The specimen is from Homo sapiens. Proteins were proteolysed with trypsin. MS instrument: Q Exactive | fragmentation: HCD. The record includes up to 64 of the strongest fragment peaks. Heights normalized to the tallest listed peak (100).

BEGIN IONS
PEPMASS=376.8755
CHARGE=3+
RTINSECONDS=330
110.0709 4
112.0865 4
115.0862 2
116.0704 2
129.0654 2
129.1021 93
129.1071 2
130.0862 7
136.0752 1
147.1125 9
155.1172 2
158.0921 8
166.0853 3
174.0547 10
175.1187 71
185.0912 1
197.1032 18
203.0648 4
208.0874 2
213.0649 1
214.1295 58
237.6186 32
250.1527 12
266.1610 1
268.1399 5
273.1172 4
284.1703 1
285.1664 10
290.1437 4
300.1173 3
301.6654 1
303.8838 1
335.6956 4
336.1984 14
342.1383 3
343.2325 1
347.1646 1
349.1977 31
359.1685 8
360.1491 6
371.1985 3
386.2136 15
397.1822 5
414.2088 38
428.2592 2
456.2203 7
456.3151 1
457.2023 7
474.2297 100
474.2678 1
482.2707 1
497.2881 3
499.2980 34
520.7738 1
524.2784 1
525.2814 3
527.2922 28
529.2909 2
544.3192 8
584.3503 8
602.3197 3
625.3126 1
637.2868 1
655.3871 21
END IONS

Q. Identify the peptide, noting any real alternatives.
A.
1. AGREIKPSDR	99%

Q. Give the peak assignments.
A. 175.1187 -> y1, 290.1437 -> y2, 474.2297 -> y4, 237.6186 -> y4^2+, 602.3197 -> y5, 301.6654 -> y5^2+, 529.2909 -> y9^2+, 129.0654 -> b2, 285.1664 -> b3, 414.2088 -> b4, 527.2922 -> b5, 655.3871 -> b6, 158.0921 -> y1-17, 273.1172 -> y2-17, 359.1685 -> y3-18, 360.1491 -> y3-17, 456.2203 -> y4-18, 457.2023 -> y4-17, 520.7738 -> y9-17^2+, 268.1399 -> b3-17, 397.1822 -> b4-17, 386.2136 -> a4, 499.2980 -> a5, 371.1985 -> precursor-17^3+, 185.0912 -> int PS, 203.0648 -> int SD, 214.1295 -> int GR, 300.1173 -> int PSD, 112.0865 -> Imm-R-17

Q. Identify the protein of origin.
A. Titin (TTN, Q8WZ42), residues 9309 to 9318.

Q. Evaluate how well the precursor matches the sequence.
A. The theoretical value, m/z 376.8755, yields a relative error of 0.0 ppm.

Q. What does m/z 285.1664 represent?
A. m/z 285.1664 is due to b3, that is, the first 3 residues (AGR), charge 1+.

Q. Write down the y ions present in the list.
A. y1, y2, y4, y5 and y9.